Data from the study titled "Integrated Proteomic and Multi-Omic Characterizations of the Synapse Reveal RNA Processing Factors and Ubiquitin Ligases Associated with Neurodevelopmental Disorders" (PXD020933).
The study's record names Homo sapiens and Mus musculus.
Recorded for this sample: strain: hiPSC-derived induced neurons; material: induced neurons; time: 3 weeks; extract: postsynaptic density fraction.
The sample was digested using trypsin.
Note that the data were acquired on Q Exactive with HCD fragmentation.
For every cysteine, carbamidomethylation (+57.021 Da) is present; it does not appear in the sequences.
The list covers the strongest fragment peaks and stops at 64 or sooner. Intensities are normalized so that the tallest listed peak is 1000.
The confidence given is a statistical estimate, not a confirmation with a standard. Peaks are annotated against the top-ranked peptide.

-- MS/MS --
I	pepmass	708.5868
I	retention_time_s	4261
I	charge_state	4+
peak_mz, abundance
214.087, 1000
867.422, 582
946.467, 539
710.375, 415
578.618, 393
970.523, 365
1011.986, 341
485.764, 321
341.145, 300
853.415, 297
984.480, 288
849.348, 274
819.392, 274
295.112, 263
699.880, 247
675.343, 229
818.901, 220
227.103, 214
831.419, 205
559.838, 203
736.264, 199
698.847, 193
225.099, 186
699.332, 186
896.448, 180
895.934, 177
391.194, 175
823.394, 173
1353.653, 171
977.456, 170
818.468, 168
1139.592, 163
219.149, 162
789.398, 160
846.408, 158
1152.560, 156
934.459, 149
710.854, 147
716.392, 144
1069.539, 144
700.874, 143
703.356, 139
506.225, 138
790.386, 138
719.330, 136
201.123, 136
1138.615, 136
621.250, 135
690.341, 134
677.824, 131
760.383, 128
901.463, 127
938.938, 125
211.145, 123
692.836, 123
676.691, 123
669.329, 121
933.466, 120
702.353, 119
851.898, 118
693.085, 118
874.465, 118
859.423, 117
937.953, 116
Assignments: b2 = 295.112; y3 = 391.194; y4 = 506.225; y5 = 621.250; y12^2 = 710.854; y6 = 736.264; y14^2 = 831.419; y22^3 = 846.408; y7 = 849.348; y15^2 = 895.934; y16-NH3^2 = 937.953; y16^2 = 946.467; y8 = 977.456; y17^2 = 1011.986
ID: FM(+15.99)ATNDLMTELQKDSIKLDDDSER (0.98)
Mods: oxidation on M2; Chemical formula: C117H191N31O46S2; Calculated monoisotopic mass: 2830.3001 Da; Mass error: +6.4 ppm; Intensity explained: 23%; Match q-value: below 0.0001; Neutral mass: 2830.318 Da; Order taken from the database: F1-M2, A3-L7, L11-Q12, K13-I16, S22-R24